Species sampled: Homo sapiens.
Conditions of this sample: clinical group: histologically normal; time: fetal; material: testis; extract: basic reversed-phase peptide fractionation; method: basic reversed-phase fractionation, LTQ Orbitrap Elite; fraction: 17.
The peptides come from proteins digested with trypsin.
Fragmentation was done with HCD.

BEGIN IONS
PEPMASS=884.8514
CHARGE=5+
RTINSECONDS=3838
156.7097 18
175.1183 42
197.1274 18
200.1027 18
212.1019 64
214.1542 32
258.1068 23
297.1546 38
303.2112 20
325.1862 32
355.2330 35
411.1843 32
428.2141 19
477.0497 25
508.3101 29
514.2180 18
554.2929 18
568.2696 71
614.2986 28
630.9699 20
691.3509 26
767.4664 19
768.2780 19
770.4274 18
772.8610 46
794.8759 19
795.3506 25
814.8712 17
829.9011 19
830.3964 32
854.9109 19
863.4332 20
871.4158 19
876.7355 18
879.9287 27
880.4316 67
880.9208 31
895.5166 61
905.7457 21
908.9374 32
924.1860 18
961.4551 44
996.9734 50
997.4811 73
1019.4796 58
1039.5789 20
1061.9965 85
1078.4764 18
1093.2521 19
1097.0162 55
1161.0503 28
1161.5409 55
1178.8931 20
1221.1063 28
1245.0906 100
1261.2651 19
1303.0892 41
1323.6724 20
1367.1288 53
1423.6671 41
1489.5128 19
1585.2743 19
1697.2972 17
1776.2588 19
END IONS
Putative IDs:
1. QILLGIQELLNEPNIQDPAQAEAYTIYC(+57.02)QNRVEYEKR (confidence 90%)
Backbone bonds with an ion: 12 of 36
Fragment assignments:
* 175.1183 = y1+
* 214.1542 = a2+
* 297.1546 = int(PAQ)
* 303.2112 = y2+
* 325.1862 = int(PNI)
* 355.2330 = b3+
* 428.2141 = int(GIQE)
* 508.3101 = b5-NH3+
* 568.2696 = int(PNIQD)
* 772.8610 = y11++
* 830.3964 = y20+++
* 871.4158 = y13-NH3++
* 879.9287 = y13++
* 895.5166 = b8+
* 961.4551 = y14++
* 996.9734 = y15++
* 997.4811 = y15++ 13C
* 1019.4796 = y25+++
* 1097.0162 = y17++
* 1161.0503 = y18++
* 1245.0906 = y20++